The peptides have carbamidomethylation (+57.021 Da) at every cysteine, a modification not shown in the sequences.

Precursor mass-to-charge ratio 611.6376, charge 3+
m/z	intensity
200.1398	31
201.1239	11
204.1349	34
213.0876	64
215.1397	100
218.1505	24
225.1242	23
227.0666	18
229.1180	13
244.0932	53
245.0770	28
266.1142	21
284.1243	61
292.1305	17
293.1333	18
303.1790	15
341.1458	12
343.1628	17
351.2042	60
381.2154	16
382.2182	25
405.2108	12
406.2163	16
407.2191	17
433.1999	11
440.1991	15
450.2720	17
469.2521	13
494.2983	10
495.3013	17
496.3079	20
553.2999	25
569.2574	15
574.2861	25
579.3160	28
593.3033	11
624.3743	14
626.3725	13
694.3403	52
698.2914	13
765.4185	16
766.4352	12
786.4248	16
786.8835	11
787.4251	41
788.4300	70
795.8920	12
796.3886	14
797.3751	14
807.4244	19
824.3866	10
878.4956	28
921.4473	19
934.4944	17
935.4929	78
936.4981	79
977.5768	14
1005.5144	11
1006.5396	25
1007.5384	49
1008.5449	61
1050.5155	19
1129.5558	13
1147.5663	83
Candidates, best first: {"EIEDAKPN[+0.9840]GALDEVFGK": 0.99}
Modifications: deamidation on N8; Formula: C80H125N19O30; Precursor mass error: +3.8 ppm; Matched intensity: 43%; Backbone bonds with an ion: 10 of 16; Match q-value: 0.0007; Observed mass: 1831.891 Da; Order taken from the database: E1-I2, E3-K6, G9-A10, G16-K17
Assignments: 204.1349 is y2 | 215.1397 is a2 | 225.1242 is b2-H2O | 244.0932 is int N[+0.9840]GA | 341.1458 is int PN[+0.9840]GA | 351.2042 is y3 | 450.2720 is y4 | 569.2574 is int PN[+0.9840]GALD | 574.2861 is y11 2+ | 579.3160 is y5 | 694.3403 is y6 | 786.8835 is y15-H2O 2+ | 795.8920 is y15 2+ | 796.3886 is y15 2+ M+1 | 807.4244 is y7 | 935.4929 is y9 | 936.4981 is y9 M+1 | 1050.5155 is y10 | 1129.5558 is y11-H2O | 1147.5663 is y11

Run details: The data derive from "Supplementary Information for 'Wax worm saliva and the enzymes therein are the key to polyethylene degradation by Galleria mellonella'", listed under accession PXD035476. In terms of species, the sample is from Galleria mellonella. The sample: material: saliva; time: larva; medium: beeswax. The protease used was trypsin. Measured on Q Exactive HF.